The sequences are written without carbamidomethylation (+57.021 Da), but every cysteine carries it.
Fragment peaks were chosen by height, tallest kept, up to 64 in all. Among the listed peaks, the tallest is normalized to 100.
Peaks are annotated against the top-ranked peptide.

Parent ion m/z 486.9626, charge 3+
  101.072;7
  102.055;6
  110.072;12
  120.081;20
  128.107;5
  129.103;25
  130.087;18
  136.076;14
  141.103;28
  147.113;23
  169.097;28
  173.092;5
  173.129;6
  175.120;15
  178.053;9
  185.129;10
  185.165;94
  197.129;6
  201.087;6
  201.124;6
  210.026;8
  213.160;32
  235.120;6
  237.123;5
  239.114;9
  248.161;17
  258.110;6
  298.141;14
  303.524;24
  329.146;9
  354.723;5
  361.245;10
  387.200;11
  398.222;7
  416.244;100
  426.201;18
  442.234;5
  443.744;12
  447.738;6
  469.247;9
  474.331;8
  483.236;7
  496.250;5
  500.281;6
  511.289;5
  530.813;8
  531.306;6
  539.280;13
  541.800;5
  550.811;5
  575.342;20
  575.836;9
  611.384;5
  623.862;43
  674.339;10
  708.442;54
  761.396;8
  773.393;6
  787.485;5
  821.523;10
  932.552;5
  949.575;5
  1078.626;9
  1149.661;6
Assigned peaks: 101.072 = Q immonium; 102.055 = E immonium; 110.072 = H immonium; 129.103 = y_1-H2O; 130.087 = y_1-NH3; 141.103 = int PA-CO; 147.113 = y_1; 169.097 = int PA; 173.092 = int AE-CO; 185.165 = a_2; 197.129 = int VP; 201.087 = int AE; 213.160 = b_2; 235.120 = int PH; 248.161 = y_2; 258.110 = int EQ; 298.141 = int PAE; 329.146 = int AEQ; 354.723 = y_6++; 361.245 = y_3; 416.244 = y_11+++; 426.201 = int PAEQ; 474.331 = y_4; 530.813 = y_9-H2O++; 531.306 = y_9-NH3++; 539.280 = int PAEQL; 575.342 = y_10++; 611.384 = y_5; 623.862 = y_11++; 708.442 = y_6; 821.523 = y_7; 932.552 = y_8-NH3; 949.575 = y_8; 1078.626 = y_9; 1149.661 = y_10
Putative peptide: LVPAEQLPHLLTK (prob. 99%)
Chemical formula: C68H115N17O18
Monoisotopic mass: 1457.8606 Da
Matched intensity: 73%
Bonds covered: 11 of 12
Protein match: Stalk domain-containing protein (KB449_14830, A0ABT6THQ3)
Observed mass: 1457.866 Da
Order taken from the database: L1-V2

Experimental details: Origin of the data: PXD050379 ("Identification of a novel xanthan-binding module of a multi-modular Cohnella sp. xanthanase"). The origin of the sample is Cohnella sp. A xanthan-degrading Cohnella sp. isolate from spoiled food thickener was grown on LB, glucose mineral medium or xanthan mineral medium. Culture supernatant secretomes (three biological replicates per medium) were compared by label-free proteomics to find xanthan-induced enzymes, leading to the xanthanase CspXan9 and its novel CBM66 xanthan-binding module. Recorded for this sample: strain: 56 VKM B-36720; genome: JAZDQE000000000; material: culture supernatant (secretome); extract: in-gel tryptic digest. Peptides were produced with trypsin as the protease. These are HCD spectra acquired on Q Exactive HF.